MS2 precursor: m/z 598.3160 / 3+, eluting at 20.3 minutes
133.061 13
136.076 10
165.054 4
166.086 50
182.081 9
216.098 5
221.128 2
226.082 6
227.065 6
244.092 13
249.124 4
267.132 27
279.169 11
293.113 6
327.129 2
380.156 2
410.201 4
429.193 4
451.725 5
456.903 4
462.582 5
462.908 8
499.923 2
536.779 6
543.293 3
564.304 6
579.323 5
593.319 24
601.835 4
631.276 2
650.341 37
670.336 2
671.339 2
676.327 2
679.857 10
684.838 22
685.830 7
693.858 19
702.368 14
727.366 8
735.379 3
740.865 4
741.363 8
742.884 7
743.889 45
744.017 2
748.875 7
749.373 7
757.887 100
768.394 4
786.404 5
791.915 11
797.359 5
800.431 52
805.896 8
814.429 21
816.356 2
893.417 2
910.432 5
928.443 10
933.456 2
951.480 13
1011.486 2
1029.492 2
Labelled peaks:
166.086: y1
279.169: y2
451.725: b7²⁺
536.779: b9²⁺
593.319: b10²⁺
650.341: b11²⁺
693.858: b12²⁺
757.887: b13²⁺
814.429: b14²⁺
748.875: b13-H2O²⁺
749.373: b13-NH3²⁺
216.098: internal SQ
Putative peptide: (+57.02)-RQTSSERLGLNSQLF
Match probability: 55%
Other possibilities: RQTSSE(+57.02)RLGLNSQLF (5%)

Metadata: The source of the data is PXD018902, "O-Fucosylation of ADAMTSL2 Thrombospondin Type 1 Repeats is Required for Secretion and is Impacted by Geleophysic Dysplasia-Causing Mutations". Sample from Mus musculus. The study maps glycan modifications on the thrombospondin type 1 repeats of ADAMTSL2, including O-fucosylation, glucose-fucose elongation, C-mannosylation and N-glycosylation. Recombinant mouse ADAMTSL2 (wild type or the geleophysic dysplasia mutant S641L) was expressed in HEK293T cells, purified and digested with trypsin or chymotrypsin for glycopeptide mass spectrometry. Proteolytic enzyme: chymotrypsin. Acquisition details: instrument Q Exactive, fragmentation HCD.